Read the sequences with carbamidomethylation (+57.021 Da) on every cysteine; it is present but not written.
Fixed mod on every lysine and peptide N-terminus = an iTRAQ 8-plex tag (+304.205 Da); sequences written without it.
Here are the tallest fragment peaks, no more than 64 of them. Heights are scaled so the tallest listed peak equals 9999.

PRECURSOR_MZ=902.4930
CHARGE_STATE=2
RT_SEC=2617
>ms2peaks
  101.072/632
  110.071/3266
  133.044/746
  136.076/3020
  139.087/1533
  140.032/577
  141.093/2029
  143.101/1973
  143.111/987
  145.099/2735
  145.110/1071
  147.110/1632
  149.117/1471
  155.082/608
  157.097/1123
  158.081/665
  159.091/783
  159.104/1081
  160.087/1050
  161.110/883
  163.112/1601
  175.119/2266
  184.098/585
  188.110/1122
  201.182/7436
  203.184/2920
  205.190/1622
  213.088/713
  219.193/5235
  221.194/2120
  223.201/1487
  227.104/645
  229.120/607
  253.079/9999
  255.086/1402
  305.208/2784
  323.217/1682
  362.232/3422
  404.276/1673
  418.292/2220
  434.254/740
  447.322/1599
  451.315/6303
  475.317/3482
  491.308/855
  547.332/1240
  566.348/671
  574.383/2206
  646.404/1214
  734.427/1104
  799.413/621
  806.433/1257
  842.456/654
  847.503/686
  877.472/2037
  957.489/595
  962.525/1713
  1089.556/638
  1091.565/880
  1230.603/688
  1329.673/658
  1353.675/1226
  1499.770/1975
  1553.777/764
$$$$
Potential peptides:
1) GIVCIDEFDK [0.99]
Modified residues: only the fixed ones
Elemental formula: C66[13C]14H130N18[15N]2O24S
Mass error: +0.9 ppm
Intensity explained: 24%
Backbone bonds with an ion: 9 of 9
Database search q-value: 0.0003
Protein's organism: Penaeus vannamei
Neutral mass: 1802.971 Da
Fragment assignments:
451.315,y1 +K
566.348,y2 +D
842.456,y4 +EF
957.489,y5 +D
1230.603,y7 +CI
1329.673,y8 +V
362.232,b1 +G
475.317,b2 +I
574.383,b3 +V
734.427,b4 +C
847.503,b5 +I
962.525,b6 +D
1091.565,b7 +E
1353.675,b9 +FD
447.322,a2
133.044,imm(C(cam))

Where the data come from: The sample under study is from Penaeus vannamei. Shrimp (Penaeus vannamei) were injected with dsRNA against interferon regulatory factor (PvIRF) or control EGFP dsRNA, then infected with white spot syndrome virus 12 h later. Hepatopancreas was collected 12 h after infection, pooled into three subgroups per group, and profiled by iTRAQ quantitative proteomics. Sample details: material: hepatopancreas; treatment: white spot syndrome virus infection; time: 12 h post infection. Digestion protease: trypsin. Measured on Q Exactive HF.